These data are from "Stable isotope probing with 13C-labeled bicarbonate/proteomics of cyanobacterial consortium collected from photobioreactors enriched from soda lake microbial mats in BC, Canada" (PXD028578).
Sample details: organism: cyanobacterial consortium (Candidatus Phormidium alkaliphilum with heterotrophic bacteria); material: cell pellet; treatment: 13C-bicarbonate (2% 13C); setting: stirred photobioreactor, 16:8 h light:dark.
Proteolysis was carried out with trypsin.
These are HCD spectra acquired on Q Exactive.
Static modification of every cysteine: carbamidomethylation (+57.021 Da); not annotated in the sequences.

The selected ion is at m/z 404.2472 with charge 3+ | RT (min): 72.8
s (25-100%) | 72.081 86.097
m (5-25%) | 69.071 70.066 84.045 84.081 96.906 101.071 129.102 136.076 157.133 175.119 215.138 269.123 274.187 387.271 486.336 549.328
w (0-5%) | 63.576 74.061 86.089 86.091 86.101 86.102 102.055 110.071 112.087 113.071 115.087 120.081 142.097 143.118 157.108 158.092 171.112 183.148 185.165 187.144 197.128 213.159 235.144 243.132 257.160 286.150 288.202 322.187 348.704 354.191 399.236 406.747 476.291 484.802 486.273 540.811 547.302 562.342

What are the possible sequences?
IERPTQVLVR
Match confidence: 99%

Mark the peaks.
70.066 (imm P), 72.081 (imm V), 74.061 (imm T), 84.045 (imm E-H2O), 86.097 (imm L/I), 101.071 (imm Q), 102.055 (imm E), 112.087 (imm R-NH3), 157.108 (y1-H2O+), 158.092 (y1-NH3+), 175.119 (y1+), 185.165 (internal VL-CO), 213.159 (internal VL), 215.138 (a2+), 243.132 (b2+), 257.160 (y2-NH3+), 274.187 (y2+), 286.150 (internal ER), 354.191 (b6-H2O++), 387.271 (y3+), 399.236 (b3+), 406.747 (y7++), 476.291 (y8-NH3++), 484.802 (y8++), 486.336 (y4+), 540.811 (y9-NH3++), 549.328 (y9++)

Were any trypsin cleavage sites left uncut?
There are none.

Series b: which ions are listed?
b2 and b3.